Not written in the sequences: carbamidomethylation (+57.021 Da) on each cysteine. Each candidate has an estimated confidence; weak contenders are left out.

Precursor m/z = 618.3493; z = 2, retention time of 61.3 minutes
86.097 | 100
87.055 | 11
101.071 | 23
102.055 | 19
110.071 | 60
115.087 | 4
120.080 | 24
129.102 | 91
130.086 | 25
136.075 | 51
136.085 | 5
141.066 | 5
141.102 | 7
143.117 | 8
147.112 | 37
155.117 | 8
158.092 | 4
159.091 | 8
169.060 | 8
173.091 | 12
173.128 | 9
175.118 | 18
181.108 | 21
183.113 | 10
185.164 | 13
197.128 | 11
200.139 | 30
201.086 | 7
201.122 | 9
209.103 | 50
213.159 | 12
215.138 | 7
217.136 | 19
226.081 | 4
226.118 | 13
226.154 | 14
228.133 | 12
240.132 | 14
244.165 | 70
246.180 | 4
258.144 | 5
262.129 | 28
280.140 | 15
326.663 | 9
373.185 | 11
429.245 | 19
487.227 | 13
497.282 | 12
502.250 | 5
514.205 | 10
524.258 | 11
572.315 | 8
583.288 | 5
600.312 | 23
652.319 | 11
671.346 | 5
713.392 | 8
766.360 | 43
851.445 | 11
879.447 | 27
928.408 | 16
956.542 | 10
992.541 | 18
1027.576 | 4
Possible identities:
1. HAAPFQNIIPK, firm
Share of listed intensity explained: 69%
Bond coverage: 8 of 10
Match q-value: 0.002
From protein: CYFIP (MEDL_13095, A0A8S3QUP6)
Measured neutral mass: 1234.684 Da
Order taken from the database: H1-A2, P4-F5
Annotated peaks:
86.097 | 100 "imm(L/I)"
87.055 | 11 "imm(N)"
101.071 | 23 "imm(Q)"
102.055 | 19 "n/a"
110.071 | 60 "imm(H)"
115.087 | 4 "n/a"
120.080 | 24 "imm(F)"
129.102 | 91 "y1-H2O"
130.086 | 25 "y1-NH3"
136.075 | 51 "n/a"
136.085 | 5 "n/a"
141.066 | 5 "n/a"
141.102 | 7 "n/a"
143.117 | 8 "n/a"
147.112 | 37 "y1"
155.117 | 8 "n/a"
158.092 | 4 "n/a"
159.091 | 8 "n/a"
169.060 | 8 "n/a"
173.091 | 12 "n/a"
173.128 | 9 "n/a"
175.118 | 18 "n/a"
181.108 | 21 "a2"
183.113 | 10 "n/a"
185.164 | 13 "n/a"
197.128 | 11 "n/a"
200.139 | 30 "internal-NI-CO"
201.086 | 7 "n/a"
201.122 | 9 "n/a"
209.103 | 50 "b2"
213.159 | 12 "n/a"
215.138 | 7 "n/a"
217.136 | 19 "n/a"
226.081 | 4 "n/a"
226.118 | 13 "n/a"
226.154 | 14 "y2-H2O"
228.133 | 12 "internal-NI"
240.132 | 14 "internal-AAP"
244.165 | 70 "y2"
246.180 | 4 "n/a"
258.144 | 5 "n/a"
262.129 | 28 "b3-H2O"
280.140 | 15 "b3"
326.663 | 9 "b6(2+)"
373.185 | 11 "internal-PFQ"
429.245 | 19 "n/a"
487.227 | 13 "internal-PFQN"
497.282 | 12 "n/a"
502.250 | 5 "n/a"
514.205 | 10 "n/a"
524.258 | 11 "b5"
572.315 | 8 "n/a"
583.288 | 5 "n/a"
600.312 | 23 "internal-PFQNI"
652.319 | 11 "b6"
671.346 | 5 "n/a"
713.392 | 8 "internal-PFQNII"
766.360 | 43 "b7"
851.445 | 11 "a8"
879.447 | 27 "b8"
928.408 | 16 "n/a"
956.542 | 10 "y8"
992.541 | 18 "b9"
1027.576 | 4 "n/a"

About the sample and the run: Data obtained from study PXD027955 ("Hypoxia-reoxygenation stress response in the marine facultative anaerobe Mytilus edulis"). Organism(s): Mytilus edulis. Recorded for this sample: material: digestive gland mitochondria; extract: phosphoprotein enrichment; treatment: normoxic control. Protein digestion was performed with trypsin. Recorded on Q Exactive.